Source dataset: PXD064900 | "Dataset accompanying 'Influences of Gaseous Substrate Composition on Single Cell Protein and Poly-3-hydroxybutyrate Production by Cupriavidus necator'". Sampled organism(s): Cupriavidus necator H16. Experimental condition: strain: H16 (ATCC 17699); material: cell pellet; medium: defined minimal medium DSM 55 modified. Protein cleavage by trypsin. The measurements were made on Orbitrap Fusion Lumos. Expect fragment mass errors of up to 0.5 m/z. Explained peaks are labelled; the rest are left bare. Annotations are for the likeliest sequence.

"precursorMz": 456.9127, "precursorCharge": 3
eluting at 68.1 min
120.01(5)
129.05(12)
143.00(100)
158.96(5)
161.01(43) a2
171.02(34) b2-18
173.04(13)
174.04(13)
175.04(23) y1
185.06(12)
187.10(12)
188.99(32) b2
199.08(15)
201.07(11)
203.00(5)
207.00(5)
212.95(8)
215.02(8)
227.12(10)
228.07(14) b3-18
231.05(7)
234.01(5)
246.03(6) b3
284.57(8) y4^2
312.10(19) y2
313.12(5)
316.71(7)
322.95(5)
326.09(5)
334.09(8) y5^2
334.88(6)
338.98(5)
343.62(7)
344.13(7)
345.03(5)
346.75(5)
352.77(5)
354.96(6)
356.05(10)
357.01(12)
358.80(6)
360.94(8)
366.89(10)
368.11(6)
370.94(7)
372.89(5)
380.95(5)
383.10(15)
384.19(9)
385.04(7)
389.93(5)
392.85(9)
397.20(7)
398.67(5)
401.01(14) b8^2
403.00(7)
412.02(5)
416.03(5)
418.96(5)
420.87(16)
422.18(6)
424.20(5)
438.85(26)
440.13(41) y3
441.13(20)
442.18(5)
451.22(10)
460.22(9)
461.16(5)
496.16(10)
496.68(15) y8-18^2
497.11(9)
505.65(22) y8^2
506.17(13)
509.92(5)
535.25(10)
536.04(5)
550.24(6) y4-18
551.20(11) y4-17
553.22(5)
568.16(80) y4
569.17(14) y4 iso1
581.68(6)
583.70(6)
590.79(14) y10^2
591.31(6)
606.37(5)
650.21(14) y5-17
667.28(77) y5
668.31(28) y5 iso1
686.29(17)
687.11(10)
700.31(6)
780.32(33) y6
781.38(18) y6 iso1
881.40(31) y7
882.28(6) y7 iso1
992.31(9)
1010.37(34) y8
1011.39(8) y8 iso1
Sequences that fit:
1. STGIETLVQQHR (0.99)
Molecular formula: C57H97N19O20; Theoretical neutral mass: 1367.7157 Da; Mass error: +0.4 ppm; Protein: Hemerythrin domain-containing protein (PHG264, Q7WX78); Residues: 2-13; Species: Cupriavidus necator; Precursor neutral mass: 1367.716 Da